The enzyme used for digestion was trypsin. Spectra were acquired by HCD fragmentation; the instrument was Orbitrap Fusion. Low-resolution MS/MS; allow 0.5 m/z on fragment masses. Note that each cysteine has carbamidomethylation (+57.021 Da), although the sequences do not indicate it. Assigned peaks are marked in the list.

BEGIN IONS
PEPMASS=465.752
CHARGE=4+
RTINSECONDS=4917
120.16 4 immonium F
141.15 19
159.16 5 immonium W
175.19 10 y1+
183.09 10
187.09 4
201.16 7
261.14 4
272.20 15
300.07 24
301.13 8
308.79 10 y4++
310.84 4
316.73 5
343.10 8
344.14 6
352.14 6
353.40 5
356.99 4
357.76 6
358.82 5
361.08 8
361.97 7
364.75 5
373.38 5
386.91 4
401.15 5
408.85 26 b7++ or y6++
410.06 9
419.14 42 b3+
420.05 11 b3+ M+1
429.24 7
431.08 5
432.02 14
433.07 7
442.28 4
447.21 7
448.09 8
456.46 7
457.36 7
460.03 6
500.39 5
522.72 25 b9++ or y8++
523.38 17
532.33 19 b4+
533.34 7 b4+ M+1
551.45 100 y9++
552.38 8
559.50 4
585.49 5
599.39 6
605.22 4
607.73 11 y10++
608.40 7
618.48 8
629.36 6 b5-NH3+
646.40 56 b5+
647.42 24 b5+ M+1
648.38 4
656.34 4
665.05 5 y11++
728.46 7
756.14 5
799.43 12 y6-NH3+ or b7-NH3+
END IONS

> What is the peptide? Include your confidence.
RFDLNLGDIAEVWRR
Chance of being right: 99%

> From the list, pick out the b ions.
b3, b4 and b5.

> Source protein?
Decarboxylating 6-phosphogluconate dehydrogenase (gnd, A0AAX3WGV5), residues 223 to 237 (shared; other genes: 1).